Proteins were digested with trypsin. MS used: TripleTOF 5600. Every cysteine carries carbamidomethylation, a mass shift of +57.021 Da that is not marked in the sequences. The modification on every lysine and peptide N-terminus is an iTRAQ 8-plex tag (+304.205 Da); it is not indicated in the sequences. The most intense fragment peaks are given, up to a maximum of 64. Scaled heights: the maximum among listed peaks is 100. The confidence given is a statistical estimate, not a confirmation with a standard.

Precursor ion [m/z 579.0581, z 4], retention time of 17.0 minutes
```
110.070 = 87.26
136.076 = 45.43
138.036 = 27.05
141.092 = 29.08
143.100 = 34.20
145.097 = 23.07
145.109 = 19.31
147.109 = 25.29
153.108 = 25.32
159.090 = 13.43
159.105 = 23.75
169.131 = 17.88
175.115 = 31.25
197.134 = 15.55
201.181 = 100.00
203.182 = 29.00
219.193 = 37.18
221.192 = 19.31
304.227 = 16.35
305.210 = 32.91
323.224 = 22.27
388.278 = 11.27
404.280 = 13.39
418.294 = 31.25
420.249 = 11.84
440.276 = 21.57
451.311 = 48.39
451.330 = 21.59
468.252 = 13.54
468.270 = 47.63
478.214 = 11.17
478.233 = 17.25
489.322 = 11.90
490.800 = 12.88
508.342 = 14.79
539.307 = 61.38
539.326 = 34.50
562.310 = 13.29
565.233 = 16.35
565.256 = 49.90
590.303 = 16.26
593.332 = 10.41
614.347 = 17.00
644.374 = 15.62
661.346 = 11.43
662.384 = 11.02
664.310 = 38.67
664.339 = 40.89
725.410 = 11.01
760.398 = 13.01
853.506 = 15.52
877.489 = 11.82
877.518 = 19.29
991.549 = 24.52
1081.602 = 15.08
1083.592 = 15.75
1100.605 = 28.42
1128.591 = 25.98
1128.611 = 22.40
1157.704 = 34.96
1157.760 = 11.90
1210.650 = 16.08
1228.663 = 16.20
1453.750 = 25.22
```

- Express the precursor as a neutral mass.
  2312.203 Da, where the mass equals 4 times (m/z − 1.00728).

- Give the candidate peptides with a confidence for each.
  YAPLQNHVPEPVVSSTDR, 0.99

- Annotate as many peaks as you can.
  110.070 is H immonium | 539.307 is b2+ | 565.256 is y5+ | 468.270 is b1+ | 136.076 is Y immonium | 664.339 is y6+ | 305.210 is cleaved tag | 1453.750 is b10+ | 991.549 is b6+ | 1128.611 is b7+ | 440.276 is a1+ | 877.518 is b5+ | 478.233 is y4+ | 614.347 is b8++ | 590.303 is PLQNH internal | 1210.650 is b8-NH3+

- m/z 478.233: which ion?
  The peak at m/z 478.233 comes from y4+, that is, the last 4 residues (STDR), charge 1+.

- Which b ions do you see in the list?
  b1, b2, b5, b6, b7, b8 and b10.